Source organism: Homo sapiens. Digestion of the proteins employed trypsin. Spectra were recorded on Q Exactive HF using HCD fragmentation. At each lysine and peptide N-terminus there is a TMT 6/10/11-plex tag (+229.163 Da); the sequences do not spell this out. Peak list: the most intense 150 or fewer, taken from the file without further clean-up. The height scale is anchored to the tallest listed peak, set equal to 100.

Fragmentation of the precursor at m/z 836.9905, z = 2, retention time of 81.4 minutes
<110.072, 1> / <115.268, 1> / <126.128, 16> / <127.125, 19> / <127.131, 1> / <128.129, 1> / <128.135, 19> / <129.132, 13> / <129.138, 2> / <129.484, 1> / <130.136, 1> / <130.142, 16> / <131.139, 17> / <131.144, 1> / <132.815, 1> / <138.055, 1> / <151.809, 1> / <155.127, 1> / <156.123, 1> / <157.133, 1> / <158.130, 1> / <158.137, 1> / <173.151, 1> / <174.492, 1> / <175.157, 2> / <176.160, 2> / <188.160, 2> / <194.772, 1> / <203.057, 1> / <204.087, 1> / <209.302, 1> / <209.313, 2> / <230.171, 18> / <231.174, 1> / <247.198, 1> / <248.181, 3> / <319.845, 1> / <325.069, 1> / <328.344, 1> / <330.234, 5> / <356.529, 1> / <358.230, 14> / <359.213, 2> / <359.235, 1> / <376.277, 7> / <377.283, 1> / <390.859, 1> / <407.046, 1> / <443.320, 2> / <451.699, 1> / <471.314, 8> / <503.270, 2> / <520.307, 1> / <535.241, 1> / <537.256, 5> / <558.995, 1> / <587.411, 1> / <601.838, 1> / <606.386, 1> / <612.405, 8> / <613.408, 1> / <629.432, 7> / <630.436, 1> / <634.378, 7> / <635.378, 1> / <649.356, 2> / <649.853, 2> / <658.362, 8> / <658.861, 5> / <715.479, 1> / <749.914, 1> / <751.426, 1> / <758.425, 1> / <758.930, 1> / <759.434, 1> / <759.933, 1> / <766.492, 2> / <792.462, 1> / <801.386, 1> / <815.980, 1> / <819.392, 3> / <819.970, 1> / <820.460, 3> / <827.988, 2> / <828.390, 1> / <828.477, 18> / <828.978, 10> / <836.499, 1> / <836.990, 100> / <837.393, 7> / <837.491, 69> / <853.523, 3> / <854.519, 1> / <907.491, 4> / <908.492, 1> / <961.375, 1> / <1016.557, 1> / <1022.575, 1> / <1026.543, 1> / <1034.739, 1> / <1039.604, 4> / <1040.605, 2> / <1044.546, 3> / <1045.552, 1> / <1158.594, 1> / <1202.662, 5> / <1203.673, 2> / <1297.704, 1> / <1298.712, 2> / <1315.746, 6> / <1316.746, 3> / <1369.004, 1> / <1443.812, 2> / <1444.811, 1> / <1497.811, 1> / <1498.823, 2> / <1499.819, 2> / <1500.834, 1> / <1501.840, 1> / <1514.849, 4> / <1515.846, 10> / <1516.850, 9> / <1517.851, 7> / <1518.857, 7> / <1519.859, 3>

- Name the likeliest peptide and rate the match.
  QLYWSHPRK
Match confidence: high

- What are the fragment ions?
  376.277 is y1, 629.432 is y3, 766.492 is y4, 853.523 is y5, 1039.604 is y6, 520.307 is y6^2, 1202.662 is y7, 601.838 is y7^2, 1315.746 is y8, 358.230 is b1, 471.314 is b2, 634.378 is b3, 820.460 is b4, 907.491 is b5, 1044.546 is b6, 1297.704 is b8, 649.356 is b8^2, 612.405 is y3-NH3, 1022.575 is y6-NH3, 1026.543 is b6-H2O, 330.234 is a1, 443.320 is a2, 606.386 is a3, 792.462 is a4, 1016.557 is a6, 827.988 is parent-H2O^2, 828.477 is parent-NH3^2, 836.990 is parent^2, 110.072 is Imm-H, 230.171 is intact tag, 126.128 is reporter ion, 127.125 is reporter ion, 127.131 is reporter ion, 128.129 is reporter ion, 128.135 is reporter ion, 129.132 is reporter ion, 129.138 is reporter ion, 130.136 is reporter ion, 130.142 is reporter ion, 131.139 is reporter ion, 131.144 is reporter ion, 231.174 is intact tag isotope, 359.235 is b1 isotope, 377.283 is y1 isotope, 613.408 is y3-NH3 isotope, 630.436 is y3 isotope, 635.378 is b3 isotope, 649.853 is b8^2 isotope, 828.978 is parent-NH3^2 isotope, 837.491 is parent^2 isotope, 854.519 is y5 isotope, 908.492 is b5 isotope, 1040.605 is y6 isotope, 1045.552 is b6 isotope, 1203.673 is y7 isotope, 1316.746 is y8 isotope

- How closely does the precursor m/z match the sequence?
  Calc. m/z 836.9880, error +3.0 ppm.

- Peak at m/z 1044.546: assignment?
  The peak at m/z 1044.546 is the ion b6, which here means the first 6 residues (QLYWSH), charge 1+.

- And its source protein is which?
  Small ribosomal subunit protein uS14 (RPS29, P62273), residues 5 to 13.

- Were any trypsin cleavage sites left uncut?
  1 missed: after R8.